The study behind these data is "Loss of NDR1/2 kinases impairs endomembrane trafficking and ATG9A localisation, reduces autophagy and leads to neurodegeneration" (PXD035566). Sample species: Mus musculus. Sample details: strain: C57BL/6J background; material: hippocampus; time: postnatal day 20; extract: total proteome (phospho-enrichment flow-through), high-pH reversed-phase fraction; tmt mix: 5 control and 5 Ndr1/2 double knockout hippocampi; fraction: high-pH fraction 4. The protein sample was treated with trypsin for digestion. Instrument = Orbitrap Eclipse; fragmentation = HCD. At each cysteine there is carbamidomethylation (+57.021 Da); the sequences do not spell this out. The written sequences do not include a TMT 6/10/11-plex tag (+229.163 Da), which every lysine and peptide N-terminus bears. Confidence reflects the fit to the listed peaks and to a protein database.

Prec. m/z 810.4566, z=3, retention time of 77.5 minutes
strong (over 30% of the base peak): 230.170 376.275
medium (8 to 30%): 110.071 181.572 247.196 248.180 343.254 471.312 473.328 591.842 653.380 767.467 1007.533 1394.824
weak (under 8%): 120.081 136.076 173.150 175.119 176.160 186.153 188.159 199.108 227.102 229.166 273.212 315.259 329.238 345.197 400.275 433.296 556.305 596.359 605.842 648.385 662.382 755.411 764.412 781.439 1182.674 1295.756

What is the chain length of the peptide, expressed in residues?
19 amino acid residues.

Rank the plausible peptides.
LQPDRGAGSVLVPEQGGYK
Confidence in the match: very strong, 99%

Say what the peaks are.
376.275 = y1 | 596.359 = y3 | 653.380 = y4 | 781.439 = y5 | 1007.533 = y7 | 343.254 = b1 | 471.312 = b2 | 556.305 = b9++ | 605.842 = b10++ | 662.382 = b11++ | 764.412 = y5-NH3 | 315.259 = a1 | 136.076 = imm(Y) | 230.170 = whole tag

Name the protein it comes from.
TNF receptor-associated factor 3 (Traf3, Q60803), residues 21 to 39.

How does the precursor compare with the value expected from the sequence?
That is an error of 0.0 ppm, since the calculated m/z is 810.4566.

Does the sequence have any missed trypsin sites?
1, after R5.

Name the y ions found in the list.
y1, y3, y4, y5 and y7.